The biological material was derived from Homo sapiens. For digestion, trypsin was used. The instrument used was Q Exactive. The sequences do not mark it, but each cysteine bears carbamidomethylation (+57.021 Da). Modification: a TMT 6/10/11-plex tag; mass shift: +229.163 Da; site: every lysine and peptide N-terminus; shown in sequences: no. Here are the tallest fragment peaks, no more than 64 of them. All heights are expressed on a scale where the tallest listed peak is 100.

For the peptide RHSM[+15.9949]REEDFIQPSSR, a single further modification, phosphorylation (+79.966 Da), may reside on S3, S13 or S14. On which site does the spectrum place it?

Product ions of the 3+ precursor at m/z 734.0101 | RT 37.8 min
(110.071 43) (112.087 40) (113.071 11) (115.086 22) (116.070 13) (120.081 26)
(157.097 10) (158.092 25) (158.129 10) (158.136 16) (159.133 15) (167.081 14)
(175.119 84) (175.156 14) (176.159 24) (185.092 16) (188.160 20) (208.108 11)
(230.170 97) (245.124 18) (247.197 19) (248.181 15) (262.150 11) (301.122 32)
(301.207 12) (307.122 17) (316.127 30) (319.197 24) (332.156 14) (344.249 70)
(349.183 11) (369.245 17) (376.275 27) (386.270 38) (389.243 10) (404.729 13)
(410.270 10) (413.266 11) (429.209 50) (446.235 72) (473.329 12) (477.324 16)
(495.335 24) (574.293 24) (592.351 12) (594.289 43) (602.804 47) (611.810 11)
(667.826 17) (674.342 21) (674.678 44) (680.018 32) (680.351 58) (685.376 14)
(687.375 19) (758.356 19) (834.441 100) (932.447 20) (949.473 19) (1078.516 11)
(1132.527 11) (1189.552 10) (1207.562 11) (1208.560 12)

The site that agrees with y(4) at 446.235, y(5) at 574.293 and y(7) at 834.441 is S3 and not S13. With the modification on S3 there is a fit to y(4) at 446.235, y(5) at 574.293 and y(7) at 834.441; with it on S14 there is not. The modification is on S3: RHS[+79.9663]M[+15.9949]REEDFIQPSSR.

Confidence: 0.99
Ion assignments:
110.071 → imm(H)
112.087 → imm(R-NH3)
120.081 → imm(F)
158.092 → y(1)-NH3
175.119 → y(1)
230.170 → intact tag
245.124 → y(2)-NH3
262.150 → y(2)
332.156 → y(3)-NH3
349.183 → y(3)
386.270 → b(1)
429.209 → y(4)-NH3
446.235 → y(4)
495.335 → a(2)
574.293 → y(5)
592.351 → b(3)-H3PO4
687.375 → y(6)
834.441 → y(7)
932.447 → y(8)-NH3
949.473 → y(8)
1078.516 → y(9)
1189.552 → y(10)-H2O
1207.562 → y(10)
1208.560 → y(10) iso1